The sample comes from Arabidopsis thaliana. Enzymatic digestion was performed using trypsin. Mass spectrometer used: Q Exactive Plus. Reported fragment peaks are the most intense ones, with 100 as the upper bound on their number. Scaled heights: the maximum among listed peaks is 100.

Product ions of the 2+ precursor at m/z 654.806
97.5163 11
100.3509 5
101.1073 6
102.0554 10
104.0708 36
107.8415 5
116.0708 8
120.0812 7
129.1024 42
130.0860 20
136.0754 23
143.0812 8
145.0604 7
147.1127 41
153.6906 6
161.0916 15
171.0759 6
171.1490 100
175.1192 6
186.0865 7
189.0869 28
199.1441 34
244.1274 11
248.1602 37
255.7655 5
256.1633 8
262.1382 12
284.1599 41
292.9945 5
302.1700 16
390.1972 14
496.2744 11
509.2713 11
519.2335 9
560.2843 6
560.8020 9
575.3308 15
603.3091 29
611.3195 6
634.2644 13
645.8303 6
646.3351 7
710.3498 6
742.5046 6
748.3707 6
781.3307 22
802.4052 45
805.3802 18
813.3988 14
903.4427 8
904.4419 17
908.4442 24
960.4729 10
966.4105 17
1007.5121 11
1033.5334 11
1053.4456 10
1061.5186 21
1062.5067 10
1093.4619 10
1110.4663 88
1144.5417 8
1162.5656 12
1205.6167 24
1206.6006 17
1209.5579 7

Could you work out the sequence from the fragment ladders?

Precursor at m/z 654.806 and 2+, hence neutral mass 1307.597 Da.

y ions: C-terminus first, starting mass water plus a proton (19.018):
y1 147.1127: +128.0949 = K
y2 262.1382: +115.0255 = D
y? 390.1972: +128.0590 = a gap, perhaps Q, or A + G
y? 519.2335: +129.0363 = E
y? 634.2644: +115.0309 = D
y? 781.3307: +147.0663 = F
y? 966.4105: +185.0798 = a gap, perhaps A + N, or G + Q
y? 1053.4456: +87.0351 = S
y? 1110.4663: +57.0207 = G
Spacing between the final y ion and MH+: 198.14 = perhaps V + V

Here is the b series, read from the N-terminus and starting from a proton (1.007):
b2 199.1441: +198.1368 = perhaps V + V
b3 256.1633: +57.0192 = G

The steps fix <198.1368>GS<185.0798>FDE<128.0590>DK, where a mass stands for residues that they leave open.

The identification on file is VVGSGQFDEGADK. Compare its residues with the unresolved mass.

- VV: calculated 198.137, observed 198.1368
- GQ: calculated 185.080, observed 185.0798
- GA: calculated 128.059, observed 128.0590
Its calculated mass is 1307.599 Da, and the precursor gives 1307.597.

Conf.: 0.99
Interpreted peaks: immonium K at 101.1073, immonium E at 102.0554, immonium F at 120.0812, y1-H2O at 129.1024, y1-NH3 at 130.0860, y1 at 147.1127, a2 at 171.1490, b2 at 199.1441, y2-H2O at 244.1274, b3 at 256.1633, y2 at 262.1382, y4 at 390.1972, y5 at 519.2335, y6 at 634.2644, y7 at 781.3307, y9 at 966.4105, y10 at 1053.4456, y11 at 1110.4663